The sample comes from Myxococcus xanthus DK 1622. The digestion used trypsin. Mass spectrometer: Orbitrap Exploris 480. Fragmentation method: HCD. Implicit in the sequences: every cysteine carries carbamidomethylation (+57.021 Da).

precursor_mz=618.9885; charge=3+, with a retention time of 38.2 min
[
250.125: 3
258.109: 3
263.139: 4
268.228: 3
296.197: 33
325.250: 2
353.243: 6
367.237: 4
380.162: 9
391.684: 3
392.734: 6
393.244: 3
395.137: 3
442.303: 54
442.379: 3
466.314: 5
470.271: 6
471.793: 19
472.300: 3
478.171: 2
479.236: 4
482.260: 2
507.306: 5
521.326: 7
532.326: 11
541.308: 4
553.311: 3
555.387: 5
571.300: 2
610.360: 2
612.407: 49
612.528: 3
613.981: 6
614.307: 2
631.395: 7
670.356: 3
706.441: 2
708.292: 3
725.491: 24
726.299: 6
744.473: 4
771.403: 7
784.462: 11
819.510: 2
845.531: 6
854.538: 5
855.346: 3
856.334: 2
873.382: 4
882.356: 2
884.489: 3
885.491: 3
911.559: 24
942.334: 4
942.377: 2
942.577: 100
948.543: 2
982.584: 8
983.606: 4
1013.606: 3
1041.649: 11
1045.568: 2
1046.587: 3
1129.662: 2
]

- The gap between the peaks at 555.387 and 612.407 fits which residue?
  They sit 57.020 apart, and that matches glycine (G) (residue mass 57.021).

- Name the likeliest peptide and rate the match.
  {"TFMVSCFAGEIGIPVVK": "99%"}

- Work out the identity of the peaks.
  258.109 = int(AGE), 296.197 = int(PVV), 367.237 = int(GIPV), 380.162 = b3, 395.137 = int(SCF), 442.303 = y4, 479.236 = b4, 555.387 = y5, 612.407 = y6, 708.292 = b6-H2O, 725.491 = y7, 726.299 = b6, 854.538 = y8, 855.346 = b7-H2O, 911.559 = y9, 982.584 = y10, 1129.662 = y11